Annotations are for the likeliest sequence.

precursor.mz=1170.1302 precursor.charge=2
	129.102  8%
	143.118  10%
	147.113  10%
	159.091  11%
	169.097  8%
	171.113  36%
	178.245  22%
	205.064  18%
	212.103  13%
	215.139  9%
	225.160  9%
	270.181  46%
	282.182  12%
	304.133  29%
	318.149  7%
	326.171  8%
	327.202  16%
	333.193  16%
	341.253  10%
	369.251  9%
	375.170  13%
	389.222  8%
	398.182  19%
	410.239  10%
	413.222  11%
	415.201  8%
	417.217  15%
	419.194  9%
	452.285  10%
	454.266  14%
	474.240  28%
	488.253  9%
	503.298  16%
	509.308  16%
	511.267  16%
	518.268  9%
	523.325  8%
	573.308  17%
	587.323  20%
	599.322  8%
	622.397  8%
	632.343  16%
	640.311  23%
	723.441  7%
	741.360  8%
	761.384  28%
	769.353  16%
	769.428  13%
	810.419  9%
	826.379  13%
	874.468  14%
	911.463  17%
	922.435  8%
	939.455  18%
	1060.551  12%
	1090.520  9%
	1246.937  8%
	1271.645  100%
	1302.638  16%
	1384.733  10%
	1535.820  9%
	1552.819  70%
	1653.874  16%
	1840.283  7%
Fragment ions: 129.10 -> y1-H2O; 143.12 -> a2; 147.11 -> y1; 159.09 -> imm W; 169.10 -> internal PA; 171.11 -> b2; 205.06 -> internal GM[Oxidation]; 212.10 -> internal PN; 215.14 -> internal LT; 270.18 -> b3; 282.18 -> internal PAI; 304.13 -> internal VGM[Oxidation]; 318.15 -> internal GM[Oxidation]L; 327.20 -> internal AVVG; 333.19 -> y2; 341.25 -> a4; 369.25 -> b4; 398.18 -> internal PNW; 417.22 -> internal VGM[Oxidation]L; 419.19 -> internal GM[Oxidation]LT; 503.30 -> y4; 509.31 -> b6-CH4SO; 511.27 -> internal IPNW; 573.31 -> b6; 622.40 -> b7-CH4SO; 632.34 -> y5; 640.31 -> internal PNWLE; 723.44 -> b8-CH4SO; 761.38 -> y6; 769.35 -> internal PNWLEE; 769.43 -> b8-H2O; 874.47 -> y7; 1060.55 -> y8; 1271.65 -> y10; 1384.73 -> y11; 1552.82 -> y13; 1653.87 -> y14
Peptide matches:
#1 VAVVGM[Oxidation]LTPAIPNWLEEGLWK, high
Backbone bonds with an ion: 15 of 20
Precursor neutral mass: 2338.246 Da

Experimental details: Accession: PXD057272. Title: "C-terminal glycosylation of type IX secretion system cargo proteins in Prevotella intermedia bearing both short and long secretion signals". Sample species: Prevotella intermedia ATCC 25611 = DSM 20706. Proteins were digested with trypsin. Instrument for these spectra: Orbitrap Fusion Lumos.